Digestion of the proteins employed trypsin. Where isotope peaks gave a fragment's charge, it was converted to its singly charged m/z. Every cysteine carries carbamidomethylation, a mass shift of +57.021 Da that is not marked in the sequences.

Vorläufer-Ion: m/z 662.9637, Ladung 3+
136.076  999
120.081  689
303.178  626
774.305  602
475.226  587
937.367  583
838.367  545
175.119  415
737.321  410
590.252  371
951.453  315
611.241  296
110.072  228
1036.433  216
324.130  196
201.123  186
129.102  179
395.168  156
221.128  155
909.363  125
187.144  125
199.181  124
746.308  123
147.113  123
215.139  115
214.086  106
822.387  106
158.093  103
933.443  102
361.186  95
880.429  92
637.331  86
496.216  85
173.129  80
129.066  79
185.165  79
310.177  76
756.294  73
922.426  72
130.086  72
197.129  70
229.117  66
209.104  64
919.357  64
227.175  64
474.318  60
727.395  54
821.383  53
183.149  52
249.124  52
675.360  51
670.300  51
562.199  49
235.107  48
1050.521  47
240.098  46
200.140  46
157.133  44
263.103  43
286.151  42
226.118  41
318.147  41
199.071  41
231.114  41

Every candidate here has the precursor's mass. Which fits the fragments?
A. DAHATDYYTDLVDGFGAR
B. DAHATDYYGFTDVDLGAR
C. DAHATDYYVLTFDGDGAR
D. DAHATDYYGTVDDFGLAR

C (DAHATDYYVLTFDGDGAR). Count the b and y ions that match: 10 for A, 9 for B, 15 for C and 8 for D.

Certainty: almost certain
Peaks accounted for: [(110.072, "immonium H"), (120.081, "immonium F"), (129.066, "int GA"), (136.076, "immonium Y"), (158.093, "y1-NH3"), (175.119, "y1"), (187.144, "int LT-CO"), (197.129, "int LT-H2O"), (209.104, "int AH"), (215.139, "int LT"), (221.128, "int TF-CO"), (231.114, "int TF-H2O"), (235.107, "int FD-CO"), (249.124, "int TF"), (263.103, "int FD"), (286.151, "y3-NH3"), (303.178, "y3"), (324.130, "b3"), (395.168, "b4"), (475.226, "y5"), (496.216, "b5"), (590.252, "y6"), (611.241, "b6"), (737.321, "y7"), (746.308, "a7"), (756.294, "b7-H2O"), (774.305, "b7"), (838.367, "y8"), (919.357, "b8-H2O"), (933.443, "y9-H2O"), (937.367, "b8"), (951.453, "y9"), (1036.433, "b9"), (1050.521, "y10")]